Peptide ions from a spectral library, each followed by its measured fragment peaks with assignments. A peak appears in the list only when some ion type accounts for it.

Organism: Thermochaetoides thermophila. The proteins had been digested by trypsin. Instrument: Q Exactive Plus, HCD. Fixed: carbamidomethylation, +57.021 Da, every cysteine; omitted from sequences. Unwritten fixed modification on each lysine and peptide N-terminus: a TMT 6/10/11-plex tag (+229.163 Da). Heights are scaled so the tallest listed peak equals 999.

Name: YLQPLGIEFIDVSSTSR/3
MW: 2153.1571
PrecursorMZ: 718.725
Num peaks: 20
102.055 85 imm E
120.080 355 imm F
136.075 148 imm Y
175.119 165 y1+
230.170 212 tag ion
243.133 119 int. IE
450.230 80 y4+
506.316 227 b2+
537.262 248 y5+
634.375 999 b3+
636.330 302 y6+
751.357 554 y7+
844.511 213 b5+
864.440 296 y8+
901.529 843 b6+
1011.508 349 y9+
1014.615 93 b7+
1140.547 250 y10+
1143.660 154 b8+
1310.658 161 y12+
Posterior probability: 99%

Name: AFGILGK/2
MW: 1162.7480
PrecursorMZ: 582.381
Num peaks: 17
120.081 148 imm F
230.170 999 tag ion
273.212 265 a1+
301.207 713 b1+
376.275 490 y1+
420.280 171 a2+
433.296 545 y2+
448.275 479 b2+
505.297 332 b3+
546.381 567 y3+
590.386 186 a4+
618.380 484 b4+
659.465 118 y4+
716.487 437 y5+
731.465 312 b5+
788.486 92 b6+
863.555 523 y6+
Posterior probability: 99%

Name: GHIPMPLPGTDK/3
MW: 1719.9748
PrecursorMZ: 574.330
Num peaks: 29
110.071 53 imm H
155.081 50 int. PG
183.149 124 int. IP-CO
201.105 43 int. PM-CO
211.144 38 int. IP
229.100 64 int. PM
230.170 183 tag ion
269.170 111 b3++
317.696 242 b4++
364.709 117 y5-H2O++
373.715 367 y5++
376.274 396 y1+
383.216 395 b5++
396.254 38 a2+
424.249 270 b2+
431.743 52 b6++
491.301 94 y2+
509.338 98 a3+
537.333 724 b3+
592.349 104 y3+
634.385 44 b4+
649.371 303 y4+
728.414 56 y5-H2O+
737.431 90 a5+
746.423 999 y5+
765.427 399 b5+
859.508 57 y6+
956.561 101 y7+
975.561 91 b7+
Posterior probability: 99%